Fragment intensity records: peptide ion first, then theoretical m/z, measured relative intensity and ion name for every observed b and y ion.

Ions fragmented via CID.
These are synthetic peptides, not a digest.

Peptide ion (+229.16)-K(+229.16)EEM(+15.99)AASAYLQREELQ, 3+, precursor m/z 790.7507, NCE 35
ion 358.74: 6 "b2++"
ion 423.26: 25 "b3++"
ion 532.30: 6 "b5++"
ion 567.82: 12 "b6++"
ion 611.33: 19 "b7++"
ion 646.85: 19 "b8++"
ion 674.35: 19 "y5"
ion 728.38: 25 "b9++"
ion 763.37: 100 "y13++"
ion 802.41: 12 "y6"
ion 915.49: 19 "y7"
ion 1056.05: 31 "b14++"
ion 1078.55: 19 "y8"
ion 1112.59: 44 "b15++"
ion 1149.59: 12 "y9"
ion 1236.62: 19 "y10"
ion 1307.66: 6 "y11"

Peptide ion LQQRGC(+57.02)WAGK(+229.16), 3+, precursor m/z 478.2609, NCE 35
ion 242.15: 8 "b2"
ion 252.67: 4 "y3++"
ion 345.71: 5 "y4++"
ion 370.21: 2 "b3"
ion 372.18: 5 "b6++"
ion 376.28: 14 "y1"
ion 425.73: 4 "y5++"
ion 433.30: 100 "y2"
ion 454.24: 6 "y6++"
ion 465.22: 23 "b7++"
ion 500.74: 36 "b8++"
ion 504.33: 37 "y3"
ion 526.31: 3 "b4"
ion 529.25: 3 "b9++"
ion 532.29: 6 "y7++"
ion 583.33: 2 "b5"
ion 596.32: 87 "y8++"
ion 660.35: 8 "y9++"
ion 690.41: 5 "y4"
ion 743.36: 7 "b6"
ion 929.44: 1 "b7"

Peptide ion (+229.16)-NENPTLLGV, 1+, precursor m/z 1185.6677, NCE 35
ion 344.21: 2 "b1"
ion 473.26: 10 "b2"
ion 587.30: 27 "b3"
ion 599.38: 1 "y6"
ion 684.35: 4 "b4"
ion 785.40: 23 "b5"
ion 898.48: 76 "b6"
ion 1011.57: 100 "b7"
ion 1068.59: 24 "b8"